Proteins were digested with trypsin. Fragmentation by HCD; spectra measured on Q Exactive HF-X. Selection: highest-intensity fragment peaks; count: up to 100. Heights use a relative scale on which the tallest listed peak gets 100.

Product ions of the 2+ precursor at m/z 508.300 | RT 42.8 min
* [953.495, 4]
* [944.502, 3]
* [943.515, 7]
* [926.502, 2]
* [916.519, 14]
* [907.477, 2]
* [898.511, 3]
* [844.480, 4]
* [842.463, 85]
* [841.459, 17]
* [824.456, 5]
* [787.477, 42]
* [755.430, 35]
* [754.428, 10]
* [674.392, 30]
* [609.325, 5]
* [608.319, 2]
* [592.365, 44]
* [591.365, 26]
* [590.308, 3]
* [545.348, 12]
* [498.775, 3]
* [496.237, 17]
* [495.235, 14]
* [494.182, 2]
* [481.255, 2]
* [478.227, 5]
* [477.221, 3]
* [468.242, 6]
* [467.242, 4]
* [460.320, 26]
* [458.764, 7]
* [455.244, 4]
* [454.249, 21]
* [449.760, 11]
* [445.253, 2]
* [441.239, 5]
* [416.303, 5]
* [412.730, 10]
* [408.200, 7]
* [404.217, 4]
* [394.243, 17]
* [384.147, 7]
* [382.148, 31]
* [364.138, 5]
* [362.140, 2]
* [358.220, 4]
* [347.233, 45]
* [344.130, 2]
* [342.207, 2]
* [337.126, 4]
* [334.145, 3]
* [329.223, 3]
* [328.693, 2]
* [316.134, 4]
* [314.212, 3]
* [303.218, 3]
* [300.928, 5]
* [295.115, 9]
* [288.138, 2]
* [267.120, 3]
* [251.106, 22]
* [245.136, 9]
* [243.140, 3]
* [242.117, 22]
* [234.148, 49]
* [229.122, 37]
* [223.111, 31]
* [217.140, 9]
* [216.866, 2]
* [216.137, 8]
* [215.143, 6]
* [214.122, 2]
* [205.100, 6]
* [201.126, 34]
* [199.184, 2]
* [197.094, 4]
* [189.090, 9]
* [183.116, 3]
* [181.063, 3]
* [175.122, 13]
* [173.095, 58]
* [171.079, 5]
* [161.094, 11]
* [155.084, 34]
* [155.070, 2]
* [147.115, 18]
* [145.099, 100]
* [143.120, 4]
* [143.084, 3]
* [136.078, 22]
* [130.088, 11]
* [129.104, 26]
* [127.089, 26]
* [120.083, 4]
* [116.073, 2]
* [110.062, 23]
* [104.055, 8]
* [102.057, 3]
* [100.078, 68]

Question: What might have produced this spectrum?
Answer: VEIEELKR
Assignment confidence: 99%

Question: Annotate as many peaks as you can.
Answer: 787.477 -> y6 | 229.122 -> b2 | 201.126 -> a2 | 674.392 -> y5 | 394.243 -> y6^2 | 916.519 -> y7 | 175.122 -> y1 | 545.348 -> y4 | 449.760 -> y7-H2O^2 | 412.730 -> b7-NH3^2 | 458.764 -> y7^2 | 824.456 -> b7-NH3 | 416.303 -> y3 | 102.057 -> immonium E | 303.218 -> y2 | 314.212 -> a3 | 898.511 -> y7-H2O | 342.207 -> b3 | 328.693 -> y5-H2O^2

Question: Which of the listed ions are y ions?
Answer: y1, y2, y3, y4, y5, y6 and y7.